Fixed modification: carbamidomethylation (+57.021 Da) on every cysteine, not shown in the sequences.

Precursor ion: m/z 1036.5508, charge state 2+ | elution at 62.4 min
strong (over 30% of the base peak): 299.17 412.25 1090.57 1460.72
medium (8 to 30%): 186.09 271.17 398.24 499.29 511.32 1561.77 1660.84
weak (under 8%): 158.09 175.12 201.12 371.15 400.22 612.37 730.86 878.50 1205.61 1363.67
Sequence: NAIIVTPSADPDLAVADVYK (0.90)
Precursor mass error: +1.6 ppm
Explained intensity: 94%
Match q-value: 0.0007
Precursor neutral mass: 2071.087 Da
Residues the ladder does not order: N1-A2, S8-A9, P11-D12, L13-K20
Interpreted peaks: {"878.50": "y8", "1090.57": "y10", "1205.61": "y11", "1363.67": "y13", "1460.72": "y14", "730.86": "y14^2+", "1561.77": "y15", "1660.84": "y16", "186.09": "b2", "299.17": "b3", "412.25": "b4", "511.32": "b5", "612.37": "b6", "158.09": "a2", "271.17": "a3", "201.12": "int VT", "371.15": "int PSAD"}

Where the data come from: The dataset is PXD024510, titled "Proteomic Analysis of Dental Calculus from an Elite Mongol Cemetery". Conditions of this sample: organism: Homo sapiens; material: dental calculus (archaeological); extract: SP3 protein extraction, trypsin digest. Protein cleavage by trypsin. The instrument was Q Exactive.